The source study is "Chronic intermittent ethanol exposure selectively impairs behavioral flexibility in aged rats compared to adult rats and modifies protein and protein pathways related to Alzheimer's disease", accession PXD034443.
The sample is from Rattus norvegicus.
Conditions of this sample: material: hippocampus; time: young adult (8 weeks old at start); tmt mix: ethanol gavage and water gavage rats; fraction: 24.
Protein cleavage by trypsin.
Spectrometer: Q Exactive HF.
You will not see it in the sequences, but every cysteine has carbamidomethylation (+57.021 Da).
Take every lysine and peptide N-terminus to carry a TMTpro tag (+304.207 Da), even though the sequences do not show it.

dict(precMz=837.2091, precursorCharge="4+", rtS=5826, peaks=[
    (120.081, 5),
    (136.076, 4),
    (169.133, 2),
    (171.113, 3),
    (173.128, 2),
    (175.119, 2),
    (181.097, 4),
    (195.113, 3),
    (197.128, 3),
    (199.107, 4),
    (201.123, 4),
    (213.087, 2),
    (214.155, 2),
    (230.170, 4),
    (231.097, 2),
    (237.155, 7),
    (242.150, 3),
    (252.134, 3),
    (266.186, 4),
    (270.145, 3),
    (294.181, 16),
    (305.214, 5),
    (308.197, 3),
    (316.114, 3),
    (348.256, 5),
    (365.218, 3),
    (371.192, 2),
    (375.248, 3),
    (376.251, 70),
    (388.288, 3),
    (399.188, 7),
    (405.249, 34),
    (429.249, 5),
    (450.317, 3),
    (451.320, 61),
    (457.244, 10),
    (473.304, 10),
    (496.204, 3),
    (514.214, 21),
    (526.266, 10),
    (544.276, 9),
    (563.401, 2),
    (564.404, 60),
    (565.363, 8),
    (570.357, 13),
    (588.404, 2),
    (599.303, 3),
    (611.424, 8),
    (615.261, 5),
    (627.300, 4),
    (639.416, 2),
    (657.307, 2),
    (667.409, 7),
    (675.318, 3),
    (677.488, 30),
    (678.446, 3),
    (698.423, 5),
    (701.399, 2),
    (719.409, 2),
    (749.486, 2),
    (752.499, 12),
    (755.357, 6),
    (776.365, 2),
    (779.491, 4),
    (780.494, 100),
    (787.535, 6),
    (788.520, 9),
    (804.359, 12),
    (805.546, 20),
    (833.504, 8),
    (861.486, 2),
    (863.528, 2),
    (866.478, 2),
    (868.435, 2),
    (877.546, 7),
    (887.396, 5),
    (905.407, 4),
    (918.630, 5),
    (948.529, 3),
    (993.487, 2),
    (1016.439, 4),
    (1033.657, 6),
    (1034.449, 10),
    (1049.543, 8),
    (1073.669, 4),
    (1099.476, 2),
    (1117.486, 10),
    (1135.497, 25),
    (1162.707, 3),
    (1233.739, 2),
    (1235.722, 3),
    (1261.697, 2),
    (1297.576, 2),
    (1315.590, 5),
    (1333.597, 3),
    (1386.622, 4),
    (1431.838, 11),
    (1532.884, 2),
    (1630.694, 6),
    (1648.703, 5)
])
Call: APPPLPPVYSMETETPTAEDIQLLK
Estimated probability: 0.99
Mods: only the fixed ones
Formula: C140[13C]14H247N29[15N]4O46S
Error: -0.1 ppm
Explained intensity: 71%
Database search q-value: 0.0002
Order taken from the database: P7-V8, Y9-E14, P16-T17
Assigned peaks:
Imm-Y	136.076
internal PV-CO	169.133
internal TP-CO	171.113
internal TP-H2O	181.097
internal PP	195.113
internal PV	197.128
internal TP	199.107
internal ET-H2O	213.087
internal IQ-CO	214.155
internal ET	231.097
internal IQ	242.150
internal PTA-H2O	252.134
internal PTA	270.145
internal PPV	294.181
tag ion	305.214
internal PPL	308.197
internal AED	316.114
a_1	348.256
internal TPTA	371.192
b_1	376.251
internal PTAE	399.188
internal PPPL	405.249
y_1	451.320
internal PPVY	457.244
b_2	473.304
internal PTAED	514.214
internal PPVYS	544.276
y_2	564.404
b_3	570.357
internal PTAEDI	627.300
a_4	639.416
b_4	667.409
internal PPVYSM	675.318
y_3	677.488
a_5	752.499
b_5	780.494
y_4-H2O	787.535
y_4-NH3	788.520
y_4	805.546
b_6	877.546
y_5	918.630
y_6	1033.657
b_8	1073.669
y_7	1162.707
y_8	1233.739
y_10	1431.838
y_11	1532.884